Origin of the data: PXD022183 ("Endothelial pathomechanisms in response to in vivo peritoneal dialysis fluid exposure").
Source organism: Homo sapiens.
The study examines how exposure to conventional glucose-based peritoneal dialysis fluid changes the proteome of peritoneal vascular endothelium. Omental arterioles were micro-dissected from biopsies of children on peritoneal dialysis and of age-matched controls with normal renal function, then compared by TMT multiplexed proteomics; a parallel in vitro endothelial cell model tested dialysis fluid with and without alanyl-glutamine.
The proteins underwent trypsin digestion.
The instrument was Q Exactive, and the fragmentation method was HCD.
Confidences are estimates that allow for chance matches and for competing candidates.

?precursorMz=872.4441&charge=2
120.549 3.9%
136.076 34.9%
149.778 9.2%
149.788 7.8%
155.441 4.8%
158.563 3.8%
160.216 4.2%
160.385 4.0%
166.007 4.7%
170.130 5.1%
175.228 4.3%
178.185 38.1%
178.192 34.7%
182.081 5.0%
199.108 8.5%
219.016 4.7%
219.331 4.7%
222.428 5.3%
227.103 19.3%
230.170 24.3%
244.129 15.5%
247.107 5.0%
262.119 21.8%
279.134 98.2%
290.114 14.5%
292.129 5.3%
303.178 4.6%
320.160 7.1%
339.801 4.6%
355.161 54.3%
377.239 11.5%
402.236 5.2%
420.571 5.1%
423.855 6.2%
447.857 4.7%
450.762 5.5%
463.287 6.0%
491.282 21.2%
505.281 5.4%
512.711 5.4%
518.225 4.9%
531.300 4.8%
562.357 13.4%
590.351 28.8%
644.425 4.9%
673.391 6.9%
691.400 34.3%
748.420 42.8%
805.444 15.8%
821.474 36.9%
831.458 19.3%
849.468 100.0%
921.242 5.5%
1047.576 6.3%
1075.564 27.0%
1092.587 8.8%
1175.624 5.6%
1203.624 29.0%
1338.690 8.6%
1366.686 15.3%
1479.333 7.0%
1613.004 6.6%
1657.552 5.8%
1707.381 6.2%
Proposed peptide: (tmt)-FNVTGTPEQYVPY
Certainty: 0.99
Runners-up: none found
PTMs: a TMT 6/10/11-plex tag on the N-terminus
Molecular formula: C79[13C]4H119N16[15N]O24
Error: +1.0 ppm
Explained intensity: 68%
Cleavages seen: 11 of 12
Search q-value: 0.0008
Protein match: NADH dehydrogenase [ubiquinone] 1 alpha subcomplex subunit 12 (NDUFA12, Q9UI09)
Residues: 115-127
Species: Homo sapiens
Termini: one end was not made by the enzyme
Fragment ions:
120.549 3.9% "n/a"
136.076 34.9% "imm Y"
149.778 9.2% "n/a"
149.788 7.8% "n/a"
155.441 4.8% "n/a"
158.563 3.8% "n/a"
160.216 4.2% "n/a"
160.385 4.0% "n/a"
166.007 4.7% "n/a"
170.130 5.1% "n/a"
175.228 4.3% "n/a"
178.185 38.1% "n/a"
178.192 34.7% "n/a"
182.081 5.0% "y(1)"
199.108 8.5% "internal-TP"
219.016 4.7% "n/a"
219.331 4.7% "n/a"
222.428 5.3% "n/a"
227.103 19.3% "internal-PE"
230.170 24.3% "whole tag"
244.129 15.5% "n/a"
247.107 5.0% "n/a"
262.119 21.8% "n/a"
279.134 98.2% "y(2)"
290.114 14.5% "n/a"
292.129 5.3% "internal-QY"
303.178 4.6% "n/a"
320.160 7.1% "n/a"
339.801 4.6% "n/a"
355.161 54.3% "internal-PEQ"
377.239 11.5% "b(1)"
402.236 5.2% "n/a"
420.571 5.1% "n/a"
423.855 6.2% "n/a"
447.857 4.7% "n/a"
450.762 5.5% "n/a"
463.287 6.0% "a(2)"
491.282 21.2% "b(2)"
505.281 5.4% "n/a"
512.711 5.4% "n/a"
518.225 4.9% "internal-PEQY"
531.300 4.8% "n/a"
562.357 13.4% "a(3)"
590.351 28.8% "b(3)"
644.425 4.9% "n/a"
673.391 6.9% "b(4)-H2O"
691.400 34.3% "b(4)"
748.420 42.8% "b(5)"
805.444 15.8% "n/a"
821.474 36.9% "a(6)"
831.458 19.3% "b(6)-H2O"
849.468 100.0% "b(6)"
921.242 5.5% "n/a"
1047.576 6.3% "a(8)"
1075.564 27.0% "b(8)"
1092.587 8.8% "n/a"
1175.624 5.6% "a(9)"
1203.624 29.0% "b(9)"
1338.690 8.6% "a(10)"
1366.686 15.3% "b(10)"
1479.333 7.0% "n/a"
1613.004 6.6% "n/a"
1657.552 5.8% "n/a"
1707.381 6.2% "n/a"